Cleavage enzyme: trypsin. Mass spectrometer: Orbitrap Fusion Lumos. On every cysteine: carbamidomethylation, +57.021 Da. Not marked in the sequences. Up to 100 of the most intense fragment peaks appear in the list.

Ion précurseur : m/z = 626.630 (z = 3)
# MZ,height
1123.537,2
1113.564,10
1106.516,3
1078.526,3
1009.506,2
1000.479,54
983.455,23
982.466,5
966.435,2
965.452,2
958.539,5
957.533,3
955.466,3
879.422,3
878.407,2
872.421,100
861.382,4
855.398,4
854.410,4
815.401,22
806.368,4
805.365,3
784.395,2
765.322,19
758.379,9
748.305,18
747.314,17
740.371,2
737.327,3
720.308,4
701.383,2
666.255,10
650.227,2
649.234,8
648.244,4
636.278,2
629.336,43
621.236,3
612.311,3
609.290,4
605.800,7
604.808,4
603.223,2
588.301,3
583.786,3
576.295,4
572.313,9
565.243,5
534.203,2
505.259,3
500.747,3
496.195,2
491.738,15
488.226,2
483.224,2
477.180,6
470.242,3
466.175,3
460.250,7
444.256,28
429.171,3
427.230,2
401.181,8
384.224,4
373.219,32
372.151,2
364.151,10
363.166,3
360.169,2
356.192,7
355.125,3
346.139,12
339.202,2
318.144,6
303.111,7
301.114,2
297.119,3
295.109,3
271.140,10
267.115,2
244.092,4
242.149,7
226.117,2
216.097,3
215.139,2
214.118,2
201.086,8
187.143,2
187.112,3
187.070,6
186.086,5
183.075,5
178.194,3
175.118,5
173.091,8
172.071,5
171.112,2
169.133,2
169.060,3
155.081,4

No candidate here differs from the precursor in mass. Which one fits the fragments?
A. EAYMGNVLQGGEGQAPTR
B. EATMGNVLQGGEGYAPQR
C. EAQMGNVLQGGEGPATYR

A fits best.

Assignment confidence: 0.99
Peak annotations: [(169.060, "GE-18 internal"), (172.071, "GN internal"), (173.091, "a2"), (175.118, "y1"), (183.075, "b2-18"), (186.086, "QG internal"), (187.070, "GE internal"), (187.112, "y3(2+)"), (201.086, "b2"), (214.118, "y4-17(2+)"), (242.149, "LQ internal"), (244.092, "GGE internal"), (267.115, "YM-28 internal"), (271.140, "GNV internal"), (295.109, "YM internal"), (301.114, "GGEG internal"), (303.111, "MGN internal"), (346.139, "b3-18"), (356.192, "y3-17"), (364.151, "b3"), (372.151, "QGGE internal"), (373.219, "y3"), (384.224, "GNVL internal"), (427.230, "y4-17"), (444.256, "y4"), (466.175, "YMGN internal"), (477.180, "b4-18"), (491.738, "y10-18(2+)"), (500.747, "y10(2+)"), (534.203, "b5-18"), (572.313, "y5"), (612.311, "y6-17"), (629.336, "y6"), (648.244, "b6-18"), (649.234, "b6-17"), (666.255, "b6"), (737.327, "a7"), (740.371, "y7-18"), (747.314, "b7-18"), (758.379, "y7"), (765.322, "b7"), (815.401, "y8"), (854.410, "y9-18"), (855.398, "y9-17"), (861.382, "b8-17"), (872.421, "y9"), (878.407, "b8"), (982.466, "y10-18"), (983.455, "y10-17"), (1000.479, "y10"), (1113.564, "y11")]